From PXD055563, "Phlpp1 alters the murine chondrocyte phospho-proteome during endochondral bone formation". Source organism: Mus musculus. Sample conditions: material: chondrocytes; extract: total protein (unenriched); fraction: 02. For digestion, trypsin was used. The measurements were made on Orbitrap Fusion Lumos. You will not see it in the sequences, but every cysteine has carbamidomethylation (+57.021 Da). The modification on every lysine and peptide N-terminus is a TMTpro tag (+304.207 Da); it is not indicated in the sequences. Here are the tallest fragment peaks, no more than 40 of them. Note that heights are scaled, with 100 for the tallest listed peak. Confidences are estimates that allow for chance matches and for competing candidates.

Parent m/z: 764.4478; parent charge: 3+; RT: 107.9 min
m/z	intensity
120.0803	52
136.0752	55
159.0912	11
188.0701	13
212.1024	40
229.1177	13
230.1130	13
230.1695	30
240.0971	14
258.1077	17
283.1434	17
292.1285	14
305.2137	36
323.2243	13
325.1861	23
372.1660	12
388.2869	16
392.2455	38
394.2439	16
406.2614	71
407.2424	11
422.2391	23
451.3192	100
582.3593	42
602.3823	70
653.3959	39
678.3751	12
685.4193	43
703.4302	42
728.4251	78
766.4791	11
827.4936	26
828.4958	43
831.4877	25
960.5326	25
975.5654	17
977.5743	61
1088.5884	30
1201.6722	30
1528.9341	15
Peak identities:
mz,ion
451.3192,y1 +K
582.3593,y2 +M
653.3959,y3 +A
766.4791,y4 +L
977.5743,y6 +PN
392.2455,b1 +S
602.3823,b3 +PL
703.4302,b4 +T
831.4877,b5 +Q
960.5326,b6 +E
1088.5884,b7 +Q
1201.6722,b8 +L
685.4193,b4-H2O
212.1024,internal PN
230.1130,internal TQ
240.0971,internal QE-H2O
258.1077,internal QE
325.1861,internal IPN
305.2137,tag ion
Top hit: SPLTQEQLIPNLAMK
Confidence: 0.99
Chemical formula: C90[13C]14H177N21[15N]4O29S
Calculated monoisotopic mass: 2290.3216 Da
Mass error: -0.0 ppm
Share of listed intensity explained: 56%
Backbone bonds with an ion: 12 of 14
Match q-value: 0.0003
Protein match: E3 ubiquitin-protein ligase CHIP (Stub1, Q9WUD1)
Position in protein: 274-288